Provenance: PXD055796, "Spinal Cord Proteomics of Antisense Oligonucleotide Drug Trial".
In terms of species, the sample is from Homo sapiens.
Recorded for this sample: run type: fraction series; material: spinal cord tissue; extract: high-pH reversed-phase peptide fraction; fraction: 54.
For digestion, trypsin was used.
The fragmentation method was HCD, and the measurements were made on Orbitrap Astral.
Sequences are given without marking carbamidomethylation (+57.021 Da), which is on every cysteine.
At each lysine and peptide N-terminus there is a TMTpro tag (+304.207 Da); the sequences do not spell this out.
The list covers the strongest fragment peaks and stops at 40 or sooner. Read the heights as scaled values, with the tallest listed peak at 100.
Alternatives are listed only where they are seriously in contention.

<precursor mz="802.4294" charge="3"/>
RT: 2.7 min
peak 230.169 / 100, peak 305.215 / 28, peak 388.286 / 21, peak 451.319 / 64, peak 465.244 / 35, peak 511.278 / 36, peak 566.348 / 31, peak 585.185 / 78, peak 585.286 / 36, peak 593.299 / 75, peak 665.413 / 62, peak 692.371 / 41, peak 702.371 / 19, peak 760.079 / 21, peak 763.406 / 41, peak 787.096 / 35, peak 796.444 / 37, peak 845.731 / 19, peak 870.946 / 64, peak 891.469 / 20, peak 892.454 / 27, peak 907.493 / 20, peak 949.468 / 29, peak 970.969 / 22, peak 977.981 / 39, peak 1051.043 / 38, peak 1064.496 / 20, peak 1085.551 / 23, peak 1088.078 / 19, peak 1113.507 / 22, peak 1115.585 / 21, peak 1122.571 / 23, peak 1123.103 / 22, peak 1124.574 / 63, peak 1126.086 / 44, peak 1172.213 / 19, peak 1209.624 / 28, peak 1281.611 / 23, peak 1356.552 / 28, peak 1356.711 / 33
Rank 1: CQVAEGDKEDVDK [0.99]
Theoretical neutral mass: 2404.2726 Da; Share of listed intensity explained: 40%; Bonds covered: 10 of 12; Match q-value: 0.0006; Source protein: Aldehyde dehydrogenase, mitochondrial (ALDH2, P05091); Position in protein: 66-78; Protein's organism: Homo sapiens; Observed mass: 2404.266 Da; Residues the ladder does not order: K8-D10
Peak annotations:
peak 230.169 / 100 ?, peak 305.215 / 28 tag ion, peak 388.286 / 21 ?, peak 451.319 / 64 y1, peak 465.244 / 35 b1, peak 511.278 / 36 ?, peak 566.348 / 31 y2, peak 585.185 / 78 ?, peak 585.286 / 36 ?, peak 593.299 / 75 b2, peak 665.413 / 62 y3, peak 692.371 / 41 b3, peak 702.371 / 19 ?, peak 760.079 / 21 ?, peak 763.406 / 41 b4, peak 787.096 / 35 ?, peak 796.444 / 37 ?, peak 845.731 / 19 ?, peak 870.946 / 64 b10^2+, peak 891.469 / 20 y5-18, peak 892.454 / 27 b5, peak 907.493 / 20 ?, peak 949.468 / 29 b6, peak 970.969 / 22 ?, peak 977.981 / 39 b12^2+, peak 1051.043 / 38 ?, peak 1064.496 / 20 b7, peak 1085.551 / 23 ?, peak 1088.078 / 19 ?, peak 1113.507 / 22 ?, peak 1115.585 / 21 ?, peak 1122.571 / 23 ?, peak 1123.103 / 22 ?, peak 1124.574 / 63 ?, peak 1126.086 / 44 ?, peak 1172.213 / 19 ?, peak 1209.624 / 28 ?, peak 1281.611 / 23 ?, peak 1356.552 / 28 ?, peak 1356.711 / 33 ?